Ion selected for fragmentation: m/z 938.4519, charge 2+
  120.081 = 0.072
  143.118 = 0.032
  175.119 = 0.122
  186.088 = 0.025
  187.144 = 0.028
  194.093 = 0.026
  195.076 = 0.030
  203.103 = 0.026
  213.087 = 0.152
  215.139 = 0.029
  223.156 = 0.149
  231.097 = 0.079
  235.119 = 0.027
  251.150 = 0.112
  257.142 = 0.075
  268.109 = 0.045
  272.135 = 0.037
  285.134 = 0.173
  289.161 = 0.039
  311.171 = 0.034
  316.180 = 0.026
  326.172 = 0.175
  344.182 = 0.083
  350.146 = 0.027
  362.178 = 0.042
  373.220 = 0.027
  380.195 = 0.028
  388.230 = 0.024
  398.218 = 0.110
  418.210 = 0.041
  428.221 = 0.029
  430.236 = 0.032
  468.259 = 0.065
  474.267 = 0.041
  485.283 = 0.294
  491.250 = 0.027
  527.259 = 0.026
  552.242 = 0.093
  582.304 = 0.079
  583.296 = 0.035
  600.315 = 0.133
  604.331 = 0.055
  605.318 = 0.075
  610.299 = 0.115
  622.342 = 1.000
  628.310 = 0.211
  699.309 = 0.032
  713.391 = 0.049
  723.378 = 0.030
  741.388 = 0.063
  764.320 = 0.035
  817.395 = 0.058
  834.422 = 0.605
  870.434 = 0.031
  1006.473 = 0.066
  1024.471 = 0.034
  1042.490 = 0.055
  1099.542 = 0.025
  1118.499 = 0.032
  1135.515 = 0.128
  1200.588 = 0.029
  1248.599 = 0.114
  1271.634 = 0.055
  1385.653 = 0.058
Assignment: ETIFHIEGDPDHPVNR (99%)
Calculated monoisotopic mass: 1874.8911 Da
Mass error: -1.0 ppm
Bonds covered: 12 of 15
Protein: Formate dehydrogenase-O, major subunit (fdoG, B4F0S4)
Organism: Proteus mirabilis
Measured neutral mass: 1874.889 Da
Peak labels:
  120.081 = 0.072 Imm-F
  143.118 = 0.032 ?
  175.119 = 0.122 y1
  186.088 = 0.025 ?
  187.144 = 0.028 TI-CO internal
  194.093 = 0.026 ?
  195.076 = 0.030 ?
  203.103 = 0.026 a2
  213.087 = 0.152 b2-H2O
  215.139 = 0.029 TI internal
  223.156 = 0.149 HI-CO internal
  231.097 = 0.079 b2
  235.119 = 0.027 HP internal
  251.150 = 0.112 HI internal
  257.142 = 0.075 FH-CO internal
  268.109 = 0.045 ?
  272.135 = 0.037 y2-NH3
  285.134 = 0.173 FH internal
  289.161 = 0.039 y2
  311.171 = 0.034 PVN internal
  316.180 = 0.026 ?
  326.172 = 0.175 b3-H2O
  344.182 = 0.083 b3
  350.146 = 0.027 PDH internal
  362.178 = 0.042 ?
  373.220 = 0.027 ?
  380.195 = 0.028 HIE internal
  388.230 = 0.024 y3
  398.218 = 0.110 IFH internal
  418.210 = 0.041 ?
  428.221 = 0.029 ?
  430.236 = 0.032 ?
  468.259 = 0.065 y4-NH3
  474.267 = 0.041 ?
  485.283 = 0.294 y4
  491.250 = 0.027 b4
  527.259 = 0.026 FHIE internal
  552.242 = 0.093 ?
  582.304 = 0.079 ?
  583.296 = 0.035 ?
  600.315 = 0.133 a5
  604.331 = 0.055 ?
  605.318 = 0.075 y5-NH3
  610.299 = 0.115 b5-H2O
  622.342 = 1.000 y5
  628.310 = 0.211 b5
  699.309 = 0.032 ?
  713.391 = 0.049 ?
  723.378 = 0.030 b6-H2O
  741.388 = 0.063 b6
  764.320 = 0.035 ?
  817.395 = 0.058 y7-NH3
  834.422 = 0.605 y7
  870.434 = 0.031 b7
  1006.473 = 0.066 y9
  1024.471 = 0.034 b9-H2O
  1042.490 = 0.055 b9
  1099.542 = 0.025 ?
  1118.499 = 0.032 ?
  1135.515 = 0.128 y10
  1200.588 = 0.029 ?
  1248.599 = 0.114 y11
  1271.634 = 0.055 ?
  1385.653 = 0.058 y12

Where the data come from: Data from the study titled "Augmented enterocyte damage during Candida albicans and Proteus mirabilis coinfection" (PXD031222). The study covers Candida albicans and Proteus mirabilis HI4320. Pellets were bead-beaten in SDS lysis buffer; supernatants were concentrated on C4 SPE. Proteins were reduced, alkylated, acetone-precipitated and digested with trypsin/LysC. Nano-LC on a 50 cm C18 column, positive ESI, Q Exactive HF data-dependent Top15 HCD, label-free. The sample: strain: HI4320; medium: KBM cell culture medium; treatment: none (unconditioned medium); time: 5 h. For digestion, trypsin was used. Mass spectrometer used: Q Exactive HF.